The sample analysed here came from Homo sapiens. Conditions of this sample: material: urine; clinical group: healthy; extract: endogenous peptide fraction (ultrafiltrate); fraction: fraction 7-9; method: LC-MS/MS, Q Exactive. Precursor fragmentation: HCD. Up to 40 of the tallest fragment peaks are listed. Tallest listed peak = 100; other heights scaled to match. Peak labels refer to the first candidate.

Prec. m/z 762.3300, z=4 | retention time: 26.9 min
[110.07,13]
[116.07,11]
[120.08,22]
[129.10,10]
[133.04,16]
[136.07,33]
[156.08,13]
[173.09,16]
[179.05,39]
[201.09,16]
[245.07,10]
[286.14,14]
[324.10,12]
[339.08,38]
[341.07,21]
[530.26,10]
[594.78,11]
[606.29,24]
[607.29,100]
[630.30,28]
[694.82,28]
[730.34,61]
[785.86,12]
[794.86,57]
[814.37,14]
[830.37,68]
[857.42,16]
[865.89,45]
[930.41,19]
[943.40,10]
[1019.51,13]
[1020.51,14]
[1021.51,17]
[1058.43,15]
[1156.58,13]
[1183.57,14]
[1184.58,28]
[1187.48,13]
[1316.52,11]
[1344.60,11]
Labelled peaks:
m/z 173.09: internal EA-28
m/z 201.09: internal EA
m/z 245.07: internal ED
m/z 286.14: internal VGE
m/z 530.26: y9^2+
m/z 594.78: y10^2+
m/z 630.30: y11^2+
m/z 694.82: y12^2+
m/z 730.34: y13^2+
m/z 785.86: y14-18^2+
m/z 794.86: y14^2+
m/z 814.37: b8
m/z 830.37: y15^2+
m/z 865.89: y16^2+
m/z 930.41: y17^2+
m/z 943.40: b9
m/z 1058.43: b10
m/z 1187.48: b11
m/z 1316.52: b12
Interpretation: GGEERVGEEDEEAAEAEAEAEEAERARQ
Confidence: 90%
Formula: C119H188N38O56; Calculated mass: 3045.3031 Da; Error: -4.0 ppm; Bond coverage: 12 of 27; From protein: Neurosecretory protein VGF (VGF, O15240); Organism: Homo sapiens; Residues the ladder does not order: G1-E8, A20-Q28